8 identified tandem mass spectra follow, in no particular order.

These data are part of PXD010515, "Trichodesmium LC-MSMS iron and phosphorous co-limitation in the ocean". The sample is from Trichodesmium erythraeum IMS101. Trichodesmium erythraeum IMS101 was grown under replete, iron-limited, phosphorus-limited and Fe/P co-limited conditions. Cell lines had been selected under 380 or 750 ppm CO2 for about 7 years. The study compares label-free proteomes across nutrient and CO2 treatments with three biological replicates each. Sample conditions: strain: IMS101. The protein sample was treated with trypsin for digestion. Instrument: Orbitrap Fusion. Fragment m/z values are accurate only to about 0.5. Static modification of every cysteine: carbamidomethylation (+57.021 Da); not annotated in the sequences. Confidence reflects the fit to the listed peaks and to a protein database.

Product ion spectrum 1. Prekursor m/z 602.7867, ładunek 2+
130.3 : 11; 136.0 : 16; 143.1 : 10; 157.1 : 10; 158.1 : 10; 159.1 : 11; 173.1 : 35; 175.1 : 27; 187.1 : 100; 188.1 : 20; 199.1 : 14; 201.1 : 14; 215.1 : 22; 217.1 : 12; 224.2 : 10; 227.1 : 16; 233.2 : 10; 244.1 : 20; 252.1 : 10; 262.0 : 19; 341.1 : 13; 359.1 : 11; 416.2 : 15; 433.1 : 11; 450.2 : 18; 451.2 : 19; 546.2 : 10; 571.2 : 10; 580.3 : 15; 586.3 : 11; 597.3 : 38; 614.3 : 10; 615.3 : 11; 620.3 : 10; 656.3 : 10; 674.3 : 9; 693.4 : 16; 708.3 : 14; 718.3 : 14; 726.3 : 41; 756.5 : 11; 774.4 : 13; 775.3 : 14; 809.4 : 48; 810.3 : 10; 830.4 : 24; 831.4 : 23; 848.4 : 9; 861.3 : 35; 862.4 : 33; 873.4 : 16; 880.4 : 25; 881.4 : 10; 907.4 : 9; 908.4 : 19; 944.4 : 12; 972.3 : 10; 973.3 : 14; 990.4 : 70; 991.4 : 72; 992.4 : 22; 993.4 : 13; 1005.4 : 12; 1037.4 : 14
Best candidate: TIESCYYIR - 99%
Formula: C53H81N13O17S
Theoretical neutral mass: 1203.5594 Da
Bond coverage: 6 of 8
Protein match: DUF1995 domain-containing protein (Tery_2247, Q112U8)
Taxon: Trichodesmium erythraeum
Order not fixed by the main ion series: T1-I2, Y7-I8
Interpreted peaks:
136.0 immonium Y
157.1 y1-H2O+
158.1 y1-NH3+
175.1 y1+
187.1 a2+
215.1 b2+
451.2 y3+
614.3 y4+
774.4 y5+
861.3 y6+
973.3 y7-NH3+
990.4 y7+

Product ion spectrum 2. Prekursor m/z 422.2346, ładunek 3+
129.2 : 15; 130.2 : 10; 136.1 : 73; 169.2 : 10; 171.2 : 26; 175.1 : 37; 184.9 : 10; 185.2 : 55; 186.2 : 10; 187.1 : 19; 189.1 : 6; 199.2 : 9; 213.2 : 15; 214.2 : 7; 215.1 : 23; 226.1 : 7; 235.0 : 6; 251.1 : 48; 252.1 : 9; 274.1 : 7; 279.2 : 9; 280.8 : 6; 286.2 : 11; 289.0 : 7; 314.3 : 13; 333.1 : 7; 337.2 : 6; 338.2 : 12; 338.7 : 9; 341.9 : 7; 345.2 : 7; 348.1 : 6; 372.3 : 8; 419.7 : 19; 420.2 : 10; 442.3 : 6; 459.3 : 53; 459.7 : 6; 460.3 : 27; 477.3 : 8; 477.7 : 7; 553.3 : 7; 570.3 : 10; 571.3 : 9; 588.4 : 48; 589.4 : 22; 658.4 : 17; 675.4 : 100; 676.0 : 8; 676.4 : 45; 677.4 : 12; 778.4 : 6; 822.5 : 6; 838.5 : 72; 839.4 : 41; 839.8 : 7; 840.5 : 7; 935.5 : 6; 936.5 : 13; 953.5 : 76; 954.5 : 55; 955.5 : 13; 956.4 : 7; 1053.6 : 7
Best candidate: IVVDYSEGVKR - 99%
Formula: C56H93N15O18
Theoretical neutral mass: 1263.6823 Da
Bond coverage: 7 of 10
Protein match: Ribonuclease, Rne/Rng family (Tery_0483, Q118Y5)
Taxon: Trichodesmium erythraeum
Order not fixed by the main ion series: I1-V2, G8-K10
Interpreted peaks:
136.1 immonium Y
175.1 y1+
185.2 a2+
213.2 b2+
338.2 y6++
419.7 y7++
442.3 y4-NH3+
459.3 y4+
477.3 y8++
570.3 y5-H2O+
588.4 y5+
589.4 y5+ M+1
658.4 y6-NH3+
675.4 y6+
838.5 y7+
839.4 y7+ M+1
935.5 y8-H2O+
953.5 y8+
954.5 y8+ M+1

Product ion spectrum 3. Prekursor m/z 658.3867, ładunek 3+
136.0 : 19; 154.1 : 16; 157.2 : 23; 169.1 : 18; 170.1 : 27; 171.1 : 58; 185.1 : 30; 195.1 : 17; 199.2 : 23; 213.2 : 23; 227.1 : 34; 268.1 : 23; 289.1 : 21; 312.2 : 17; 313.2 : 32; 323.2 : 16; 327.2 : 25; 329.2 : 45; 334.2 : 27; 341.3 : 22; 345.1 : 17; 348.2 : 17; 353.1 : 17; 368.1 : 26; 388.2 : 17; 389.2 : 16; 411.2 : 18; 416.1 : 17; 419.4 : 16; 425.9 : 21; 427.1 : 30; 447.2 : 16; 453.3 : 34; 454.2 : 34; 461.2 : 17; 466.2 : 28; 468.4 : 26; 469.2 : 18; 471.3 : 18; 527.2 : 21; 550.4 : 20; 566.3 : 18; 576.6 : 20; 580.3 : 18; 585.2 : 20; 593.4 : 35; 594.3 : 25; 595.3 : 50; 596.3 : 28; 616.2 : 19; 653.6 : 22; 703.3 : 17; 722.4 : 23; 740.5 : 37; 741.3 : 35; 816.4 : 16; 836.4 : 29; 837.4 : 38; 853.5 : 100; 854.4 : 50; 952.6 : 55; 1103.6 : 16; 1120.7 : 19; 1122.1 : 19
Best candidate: VITNPTLNPAVIFGYLLK - 90%
Formula: C95H153N21O24
Theoretical neutral mass: 1972.1397 Da
Bond coverage: 4 of 17
Protein match: Photosystem II CP43 reaction center protein (psbC, Q118V6)
Taxon: Trichodesmium erythraeum
Order not fixed by the main ion series: V1-I2, T3-A10, V11-I12, G14-K18
Interpreted peaks:
136.0 immonium Y
185.1 a2+
195.1 b2-H2O+
213.2 b2+
411.2 b4-NH3+
593.4 y5+
722.4 b7-NH3+ or y6-H2O+
740.5 y6+
853.5 y7+ or b8+
952.6 y8+
1103.6 y10-NH3+ or b11-NH3+
1120.7 y10+ or b11+

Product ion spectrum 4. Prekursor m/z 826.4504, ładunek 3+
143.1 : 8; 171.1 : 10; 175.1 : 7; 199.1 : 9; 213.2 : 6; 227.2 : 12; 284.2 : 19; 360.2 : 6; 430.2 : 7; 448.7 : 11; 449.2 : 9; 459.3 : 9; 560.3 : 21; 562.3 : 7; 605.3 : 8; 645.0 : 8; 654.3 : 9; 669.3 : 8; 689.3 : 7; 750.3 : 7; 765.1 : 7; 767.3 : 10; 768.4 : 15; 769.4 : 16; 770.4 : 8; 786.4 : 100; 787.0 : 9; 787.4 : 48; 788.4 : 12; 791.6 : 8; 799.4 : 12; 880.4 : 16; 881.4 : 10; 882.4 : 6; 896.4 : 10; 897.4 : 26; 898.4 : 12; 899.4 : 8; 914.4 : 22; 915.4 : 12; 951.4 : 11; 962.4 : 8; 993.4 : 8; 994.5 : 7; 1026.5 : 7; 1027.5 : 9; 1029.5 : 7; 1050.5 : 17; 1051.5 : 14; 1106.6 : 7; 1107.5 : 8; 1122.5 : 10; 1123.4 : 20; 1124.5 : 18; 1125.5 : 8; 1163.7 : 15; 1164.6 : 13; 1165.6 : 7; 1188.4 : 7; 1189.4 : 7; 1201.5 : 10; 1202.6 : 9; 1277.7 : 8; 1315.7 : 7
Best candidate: AVIITDSNHVILSSIQPETVANR - 99%
Formula: C107H181N31O36
Theoretical neutral mass: 2476.3286 Da
Bond coverage: 15 of 22
Protein match: Putative regulatory protein Tery_2835 (Tery_2835, Q110R5)
Taxon: Trichodesmium erythraeum
Order not fixed by the main ion series: A1-V2, T5-H9, A21-N22
Interpreted peaks:
143.1 a2+
171.1 b2+
175.1 y1+
199.1 b4++
284.2 b3+
360.2 y3+
459.3 y4+
560.3 y5+
689.3 y6+
768.4 y7-H2O+
769.4 y7-NH3+
770.4 y7-NH3+ M+1
786.4 y7+
880.4 y16-H2O++
896.4 y8-H2O+
897.4 y8-NH3+
898.4 y8-NH3+ M+1
914.4 y8+
915.4 y8+ M+1
951.4 b9+
1027.5 y9+
1050.5 b10+
1051.5 b10+ M+1
1163.7 b11+
1164.6 b11+ M+1
1201.5 y11+
1202.6 y11+ M+1

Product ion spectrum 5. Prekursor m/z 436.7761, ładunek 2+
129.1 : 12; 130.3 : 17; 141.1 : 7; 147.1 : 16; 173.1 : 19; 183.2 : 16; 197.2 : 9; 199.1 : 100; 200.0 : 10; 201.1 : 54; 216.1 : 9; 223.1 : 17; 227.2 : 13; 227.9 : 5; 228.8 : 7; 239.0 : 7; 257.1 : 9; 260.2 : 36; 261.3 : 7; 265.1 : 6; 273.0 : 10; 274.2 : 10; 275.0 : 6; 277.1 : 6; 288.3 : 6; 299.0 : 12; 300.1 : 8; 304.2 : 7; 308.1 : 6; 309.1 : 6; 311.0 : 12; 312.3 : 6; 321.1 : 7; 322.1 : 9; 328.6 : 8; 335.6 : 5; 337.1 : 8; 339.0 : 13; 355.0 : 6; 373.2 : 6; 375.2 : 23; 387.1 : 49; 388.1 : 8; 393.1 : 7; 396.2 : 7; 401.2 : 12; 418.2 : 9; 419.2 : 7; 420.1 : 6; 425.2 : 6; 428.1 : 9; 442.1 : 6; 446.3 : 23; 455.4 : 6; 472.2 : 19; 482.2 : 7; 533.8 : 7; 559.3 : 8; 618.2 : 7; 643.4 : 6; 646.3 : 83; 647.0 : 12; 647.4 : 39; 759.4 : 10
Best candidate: LISLADLK - 99%
Formula: C40H73N9O12
Theoretical neutral mass: 871.5379 Da
Bond coverage: 7 of 7
Protein match: EVE domain-containing protein (Tery_4432, Q10WF5)
Taxon: Trichodesmium erythraeum
Order not fixed by the main ion series: none
Interpreted peaks:
129.1 y1-H2O+
147.1 y1+
199.1 a2+
227.2 b2+
260.2 y2+
375.2 y3+
446.3 y4+
559.3 y5+
646.3 y6+
759.4 y7+

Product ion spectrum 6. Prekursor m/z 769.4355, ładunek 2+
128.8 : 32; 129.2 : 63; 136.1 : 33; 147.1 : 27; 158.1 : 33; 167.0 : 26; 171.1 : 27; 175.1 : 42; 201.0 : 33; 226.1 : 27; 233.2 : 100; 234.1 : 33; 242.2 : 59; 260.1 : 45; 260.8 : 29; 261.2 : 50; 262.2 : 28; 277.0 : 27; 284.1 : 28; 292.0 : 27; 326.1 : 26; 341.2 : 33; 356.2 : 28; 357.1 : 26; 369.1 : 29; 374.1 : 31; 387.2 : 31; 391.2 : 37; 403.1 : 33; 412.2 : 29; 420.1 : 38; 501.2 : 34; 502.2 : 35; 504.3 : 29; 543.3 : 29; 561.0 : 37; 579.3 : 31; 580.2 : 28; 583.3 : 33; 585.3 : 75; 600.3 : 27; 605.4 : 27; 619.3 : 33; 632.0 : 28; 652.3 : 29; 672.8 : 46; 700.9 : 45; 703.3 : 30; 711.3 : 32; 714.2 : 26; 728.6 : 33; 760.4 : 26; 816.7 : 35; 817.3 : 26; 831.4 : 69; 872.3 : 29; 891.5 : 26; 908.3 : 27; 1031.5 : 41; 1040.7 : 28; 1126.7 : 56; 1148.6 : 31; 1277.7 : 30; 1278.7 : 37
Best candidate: IFETGVQYQVLKL - 90%
Formula: C73H116N16O20
Theoretical neutral mass: 1536.8552 Da
Bond coverage: 5 of 12
Protein match: Heavy-metal chelation domain-containing protein (Tery_4584, Q10W14)
Taxon: Trichodesmium erythraeum
Order not fixed by the main ion series: I1-F2, T4-V6, Q7-Y8, Q9-L11, K12-L13
Interpreted peaks:
136.1 immonium Y
233.2 a2+
242.2 y2-H2O+
260.1 y2+
261.2 b2+
356.2 y3-NH3+
600.3 y5+
760.4 prec-H2O++
891.5 y7+
1148.6 y10+
1277.7 y11+
1278.7 b11+

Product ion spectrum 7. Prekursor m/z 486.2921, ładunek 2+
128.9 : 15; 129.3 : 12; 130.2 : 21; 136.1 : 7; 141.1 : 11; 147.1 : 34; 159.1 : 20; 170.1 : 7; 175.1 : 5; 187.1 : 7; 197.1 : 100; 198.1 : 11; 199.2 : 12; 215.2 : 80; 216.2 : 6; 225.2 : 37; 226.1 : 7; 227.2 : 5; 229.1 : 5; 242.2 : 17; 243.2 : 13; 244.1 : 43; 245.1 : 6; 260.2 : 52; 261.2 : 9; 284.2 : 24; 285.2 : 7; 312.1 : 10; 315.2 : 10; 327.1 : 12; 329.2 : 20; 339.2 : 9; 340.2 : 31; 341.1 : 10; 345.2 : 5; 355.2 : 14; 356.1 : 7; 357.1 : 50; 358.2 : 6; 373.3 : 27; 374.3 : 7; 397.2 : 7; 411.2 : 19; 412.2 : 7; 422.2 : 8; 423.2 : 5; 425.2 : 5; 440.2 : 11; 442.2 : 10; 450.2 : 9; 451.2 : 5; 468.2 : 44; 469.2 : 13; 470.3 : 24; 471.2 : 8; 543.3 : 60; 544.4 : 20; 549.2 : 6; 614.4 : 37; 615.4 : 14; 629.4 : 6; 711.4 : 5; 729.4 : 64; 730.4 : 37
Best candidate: ELDAGLILK - 99%
Formula: C44H78N10O14
Theoretical neutral mass: 970.5699 Da
Bond coverage: 6 of 8
Protein match: Gamma-glutamyl phosphate reductase (proA, Q112S1)
Taxon: Trichodesmium erythraeum
Order not fixed by the main ion series: E1-L2, G5-L6
Interpreted peaks:
147.1 y1+
215.2 a2+
225.2 b2-H2O+
242.2 y2-H2O+
260.2 y2+
340.2 b3-H2O+
355.2 y3-H2O+
358.2 b3+
373.3 y3+
374.3 y3+ M+1
411.2 b4-H2O+
412.2 b4-H2O+ M+1
468.2 b5-H2O+
469.2 b5-H2O+ M+1
543.3 y5+
544.4 y5+ M+1
614.4 y6+
615.4 y6+ M+1
711.4 y7-H2O+
729.4 y7+
730.4 y7+ M+1

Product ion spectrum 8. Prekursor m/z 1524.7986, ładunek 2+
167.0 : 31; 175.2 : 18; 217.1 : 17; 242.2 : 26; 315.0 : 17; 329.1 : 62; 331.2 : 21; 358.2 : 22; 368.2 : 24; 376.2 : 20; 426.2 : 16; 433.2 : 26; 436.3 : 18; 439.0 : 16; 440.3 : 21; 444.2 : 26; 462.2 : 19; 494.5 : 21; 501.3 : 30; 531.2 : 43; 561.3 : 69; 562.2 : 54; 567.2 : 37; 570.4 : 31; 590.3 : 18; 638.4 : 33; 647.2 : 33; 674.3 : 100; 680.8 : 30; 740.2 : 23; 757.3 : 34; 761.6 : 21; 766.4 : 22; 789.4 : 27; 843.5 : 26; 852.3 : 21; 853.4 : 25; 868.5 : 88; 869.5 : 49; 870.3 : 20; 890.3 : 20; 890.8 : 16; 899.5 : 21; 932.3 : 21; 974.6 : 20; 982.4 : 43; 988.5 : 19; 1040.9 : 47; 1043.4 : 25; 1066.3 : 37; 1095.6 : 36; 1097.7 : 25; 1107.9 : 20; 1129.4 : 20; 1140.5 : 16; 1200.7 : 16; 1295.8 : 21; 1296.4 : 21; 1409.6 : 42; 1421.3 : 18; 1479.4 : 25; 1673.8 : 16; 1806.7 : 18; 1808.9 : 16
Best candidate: VDLPSGGYVIIQPTEALTVIDVNSGSFTR - 90%
Formula: C136H218N34O45
Theoretical neutral mass: 3047.5815 Da
Bond coverage: 7 of 28
Protein match: Ribonuclease, Rne/Rng family (Tery_0483, Q118Y5)
Taxon: Trichodesmium erythraeum
Order not fixed by the main ion series: V1-Y8, V9-Q12, P13-L17, T18-V19, D21-S24, G25-T28
Interpreted peaks:
175.2 y1+
567.2 y5+
789.4 b8+
982.4 y9+
1095.6 y10+
1295.8 y12+
1806.7 y17+